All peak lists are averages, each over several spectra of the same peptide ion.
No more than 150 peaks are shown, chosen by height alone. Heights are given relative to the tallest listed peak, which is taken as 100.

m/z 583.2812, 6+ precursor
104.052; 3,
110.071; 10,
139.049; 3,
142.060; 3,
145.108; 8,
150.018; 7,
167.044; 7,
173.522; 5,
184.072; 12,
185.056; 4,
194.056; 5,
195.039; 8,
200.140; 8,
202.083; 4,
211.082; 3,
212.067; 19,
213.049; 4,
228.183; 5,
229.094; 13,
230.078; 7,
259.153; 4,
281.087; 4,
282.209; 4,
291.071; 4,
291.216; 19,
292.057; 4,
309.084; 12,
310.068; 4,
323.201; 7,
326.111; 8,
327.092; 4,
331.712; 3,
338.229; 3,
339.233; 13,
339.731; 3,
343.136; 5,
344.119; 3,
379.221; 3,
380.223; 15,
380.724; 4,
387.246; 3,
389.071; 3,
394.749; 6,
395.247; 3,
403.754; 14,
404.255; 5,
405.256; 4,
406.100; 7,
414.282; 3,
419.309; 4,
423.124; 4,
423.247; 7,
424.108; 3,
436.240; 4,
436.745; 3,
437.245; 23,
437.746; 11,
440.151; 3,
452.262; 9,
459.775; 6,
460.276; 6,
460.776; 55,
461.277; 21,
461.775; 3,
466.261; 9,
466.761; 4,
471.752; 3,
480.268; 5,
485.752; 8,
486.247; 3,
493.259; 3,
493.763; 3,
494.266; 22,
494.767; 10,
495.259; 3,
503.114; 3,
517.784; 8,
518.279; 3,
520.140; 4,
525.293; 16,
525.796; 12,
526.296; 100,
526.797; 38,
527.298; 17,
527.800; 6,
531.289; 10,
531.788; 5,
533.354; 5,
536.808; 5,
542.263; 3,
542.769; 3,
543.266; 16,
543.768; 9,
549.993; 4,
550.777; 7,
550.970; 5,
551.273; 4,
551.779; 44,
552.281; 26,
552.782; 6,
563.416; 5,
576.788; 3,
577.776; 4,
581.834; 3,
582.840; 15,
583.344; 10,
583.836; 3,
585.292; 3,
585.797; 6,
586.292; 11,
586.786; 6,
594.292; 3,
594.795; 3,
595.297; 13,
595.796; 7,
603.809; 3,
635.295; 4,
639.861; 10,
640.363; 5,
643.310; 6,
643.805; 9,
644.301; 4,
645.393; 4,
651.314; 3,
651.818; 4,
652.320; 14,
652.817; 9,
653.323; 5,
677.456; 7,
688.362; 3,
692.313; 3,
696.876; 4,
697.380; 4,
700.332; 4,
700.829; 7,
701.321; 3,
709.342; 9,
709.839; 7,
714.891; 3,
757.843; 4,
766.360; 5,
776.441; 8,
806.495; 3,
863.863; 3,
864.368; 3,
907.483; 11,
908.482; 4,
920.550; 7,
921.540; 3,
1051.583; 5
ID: [iTRAQ4plex]-NK[iTRAQ4plex]NNNNDSNNNNDNNNNNIMNENK[iTRAQ4plex]K[iTRAQ4plex] (prob. 0.99)
Modifications: an iTRAQ 4-plex tag on the N-terminus, an iTRAQ 4-plex tag on K2, an iTRAQ 4-plex tag on K24 and an iTRAQ 4-plex tag on K25
Elemental formula: C125[13C]12H224N48[15N]4O53S
Calculated mass: 3493.6436 Da
Bond coverage: 18 of 24
Peak annotations:
- 104.052: immonium M
- 145.108: cleaved tag
- 184.072: SN-H2O internal
- 202.083: SN internal
- 229.094: NN internal
- 230.078: ND internal
- 259.153: b1
- 282.209: y2 2+
- 291.216: y1
- 323.201: b3 2+
- 339.233: y3 2+
- 339.731: y3 2+ 13C
- 343.136: NNN internal
- 344.119: NND internal
- 380.223: b4 2+
- 380.724: b4 2+ 13C
- 387.246: K[iTRAQ4plex]N internal
- 394.749: y4-H2O 2+
- 395.247: y4-H2O 2+ 13C
- 403.754: y4 2+
- 404.255: y4 2+ 13C
- 437.245: b5 2+
- 437.746: b5 2+ 13C
- 452.262: y5-NH3 2+
- 460.776: y5 2+
- 461.277: y5 2+ 13C
- 461.775: y5 2+ 13C2
- 485.752: b6-NH3 2+
- 486.247: b6-NH3 2+ 13C
- 494.266: b6 2+
- 494.767: b6 2+ 13C
- 517.784: y6-NH3 2+
- 518.279: y6-NH3 2+ 13C
- 526.296: y6 2+
- 526.797: y6 2+ 13C
- 527.298: y6 2+ 13C2
- 527.800: y6 2+ 13C3
- 542.769: b7-H2O 2+
- 543.266: b7-NH3 2+
- 543.768: b7-NH3 2+ 13C
- 551.779: b7 2+
- 552.281: b7 2+ 13C
- 552.782: b7 2+ 13C2
- 563.416: y2
- 586.292: b8-H2O 2+
- 586.786: b8-NH3 2+
- 595.297: b8 2+
- 595.796: b8 2+ 13C
- 639.861: y8 2+
- 640.363: y8 2+ 13C
- 643.310: b9-H2O 2+
- 643.805: b9-NH3 2+
- 644.301: b9-NH3 2+ 13C
- 645.393: b3
- 652.320: b9 2+
- 652.817: b9 2+ 13C
- 653.323: b9 2+ 13C2
- 677.456: y3
- 688.362: y9-NH3 2+
- 696.876: y9 2+
- 697.380: y9 2+ 13C
- 700.332: b10-H2O 2+
- 700.829: b10-NH3 2+
- 701.321: b10-NH3 2+ 13C
- 709.342: b10 2+
- 709.839: b10 2+ 13C
- 757.843: b11-NH3 2+
- 766.360: b11 2+
- 806.495: y4
- 920.550: y5
- 921.540: y5 13C
- 1051.583: y6

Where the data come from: Species sampled: Plasmodium falciparum. Precursor fragmentation: HCD.